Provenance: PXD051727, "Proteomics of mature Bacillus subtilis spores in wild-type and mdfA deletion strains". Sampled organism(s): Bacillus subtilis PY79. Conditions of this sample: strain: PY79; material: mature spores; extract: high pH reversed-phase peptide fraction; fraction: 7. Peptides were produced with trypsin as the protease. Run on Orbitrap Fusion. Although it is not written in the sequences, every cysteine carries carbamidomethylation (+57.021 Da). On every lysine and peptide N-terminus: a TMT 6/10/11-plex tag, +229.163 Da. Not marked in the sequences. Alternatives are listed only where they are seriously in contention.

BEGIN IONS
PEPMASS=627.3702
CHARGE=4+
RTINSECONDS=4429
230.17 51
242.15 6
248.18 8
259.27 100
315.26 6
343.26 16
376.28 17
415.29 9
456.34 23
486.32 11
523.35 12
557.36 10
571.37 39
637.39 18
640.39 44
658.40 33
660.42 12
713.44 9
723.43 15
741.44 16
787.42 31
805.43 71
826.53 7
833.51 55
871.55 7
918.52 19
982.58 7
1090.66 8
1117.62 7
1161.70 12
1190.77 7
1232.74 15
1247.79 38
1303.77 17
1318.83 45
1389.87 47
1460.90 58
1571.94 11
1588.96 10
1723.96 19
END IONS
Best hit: IIN(+0.98)SM(+15.99)LQAAAGKPVNFK
Reliability: secure, 99%
PTMs: deamidation on N3 and oxidation on M5 | Monoisotopic mass: 2505.4598 Da | Intensity explained: 76% | Source protein: Global transcriptional regulator CodY (codY, P39779) | Residues: 9-25 | Taxon: Bacillus subtilis | Residues the ladder does not order: P13-V14
Annotation: intact tag 230.17 | int LQ 242.15 | a1 315.26 | b1 343.26 | y1 376.28 | int GK 415.29 | b2 456.34 | int AGK 486.32 | y2 523.35 | int AAGK 557.36 | b3 571.37 | y3 637.39 | b4-H2O 640.39 | b4 658.40 | b5-CH4SO 741.44 | b5-H2O 787.42 | b5 805.43 | y5 833.51 | b6 918.52 | b7-CH4SO 982.58 | b8 1117.62 | y6 1190.77 | y7 1247.79 | y8 1318.83 | y9 1389.87 | y10 1460.90 | y11-NH3 1571.94 | y11 1588.96